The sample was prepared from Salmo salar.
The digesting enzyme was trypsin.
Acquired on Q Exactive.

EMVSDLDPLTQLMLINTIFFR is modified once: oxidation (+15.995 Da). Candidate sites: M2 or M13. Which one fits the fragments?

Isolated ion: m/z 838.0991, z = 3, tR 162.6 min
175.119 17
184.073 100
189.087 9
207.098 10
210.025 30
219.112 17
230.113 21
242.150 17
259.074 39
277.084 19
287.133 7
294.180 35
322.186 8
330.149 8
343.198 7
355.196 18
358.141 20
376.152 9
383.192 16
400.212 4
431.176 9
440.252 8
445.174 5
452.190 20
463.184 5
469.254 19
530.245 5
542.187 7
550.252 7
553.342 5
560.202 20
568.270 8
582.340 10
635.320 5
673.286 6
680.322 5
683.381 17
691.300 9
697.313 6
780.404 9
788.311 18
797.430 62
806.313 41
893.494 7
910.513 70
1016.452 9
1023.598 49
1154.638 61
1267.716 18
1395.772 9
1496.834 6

With the modification on M2 there is a fit to b2+ at 277.084, b7+ at 806.313 and y9+ at 1154.638; with it on M13 there is not. So it is M2: EM(ox)VSDLDPLTQLMLINTIFFR.

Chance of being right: 99%
Peak annotations: {"y1+": 175.119, "internal-TQ": 230.113, "internal-QL": 242.150, "b2-H2O+": 259.074, "b2+": 277.084, "y2+": 322.186, "internal-LTQ": 343.198, "b3-H2O+": 358.141, "b3+": 376.152, "internal-SDLD": 431.176, "internal-PLTQ": 440.252, "b4-H2O+": 445.174, "b4+": 463.184, "y3+": 469.254, "b5-H2O+": 560.202, "y4+": 582.340, "b6-H2O+": 673.286, "y5+": 683.381, "b6+": 691.300, "y6-NH3+": 780.404, "b7-H2O+": 788.311, "y6+": 797.430, "b7+": 806.313, "y7-NH3+": 893.494, "y7+": 910.513, "b9+": 1016.452, "y8+": 1023.598, "y9+": 1154.638, "y10+": 1267.716, "y11+": 1395.772, "y12+": 1496.834}